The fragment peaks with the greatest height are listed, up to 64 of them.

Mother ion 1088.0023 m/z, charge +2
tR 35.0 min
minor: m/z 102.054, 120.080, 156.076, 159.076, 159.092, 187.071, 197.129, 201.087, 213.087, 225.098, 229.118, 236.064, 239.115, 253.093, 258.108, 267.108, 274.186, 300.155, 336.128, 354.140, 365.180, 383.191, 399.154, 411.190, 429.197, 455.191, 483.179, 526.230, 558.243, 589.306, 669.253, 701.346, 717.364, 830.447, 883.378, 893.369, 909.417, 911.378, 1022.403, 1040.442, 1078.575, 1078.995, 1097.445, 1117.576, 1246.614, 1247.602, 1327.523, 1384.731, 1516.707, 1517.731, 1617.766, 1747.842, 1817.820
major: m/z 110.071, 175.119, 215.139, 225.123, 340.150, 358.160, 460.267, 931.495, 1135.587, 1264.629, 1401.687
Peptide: ELDAETDHEGFTLQEWVR, confident, 99%
Modified residues: none; Theoretical neutral mass: 2173.9916 Da; Error: -0.7 ppm; Share of listed intensity explained: 90%; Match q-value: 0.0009; Organism: Haloferax volcanii; Observed mass: 2173.990 Da
Peak assignments:
mz,ion
175.119,y1
274.186,y2
460.267,y3
589.306,y4
717.364,y5
830.447,y6
931.495,y7
1078.575,y8
1135.587,y9
1264.629,y10
1401.687,y11
701.346,y11(2+)
1516.707,y12
1617.766,y13
1817.820,y15
909.417,y15(2+)
358.160,b3
429.197,b4
558.243,b5
911.378,b8
1097.445,b10
1117.576,y9-18
1246.614,y10-18
1247.602,y10-17
225.123,b2-18
340.150,b3-18
411.190,b4-18
893.369,b8-18
1022.403,b9-18
1327.523,b12-18
102.054,a1
215.139,a2
883.378,a8
1078.995,precursor-18(2+)
159.076,internal DA-28
187.071,internal DA
201.087,internal AE
225.098,internal DH-28
229.118,internal LD
239.115,internal HE-28
253.093,internal DH
258.108,internal QE
267.108,internal HE
300.155,internal LDA
336.128,internal TDH-18
354.140,internal TDH
483.179,internal ETDH
110.071,immonium H
120.080,immonium F
159.092,immonium W

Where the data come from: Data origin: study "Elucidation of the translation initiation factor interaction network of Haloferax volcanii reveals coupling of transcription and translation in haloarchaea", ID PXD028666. The sample was sourced from Haloferax volcanii. Sample details: material: cytoplasmic extract, nickel affinity eluate; extract: His6-tag co-affinity isolation, tryptic digest. enzyme=trypsin. The instrument in this experiment was LTQ Orbitrap Velos; ions were fragmented by HCD.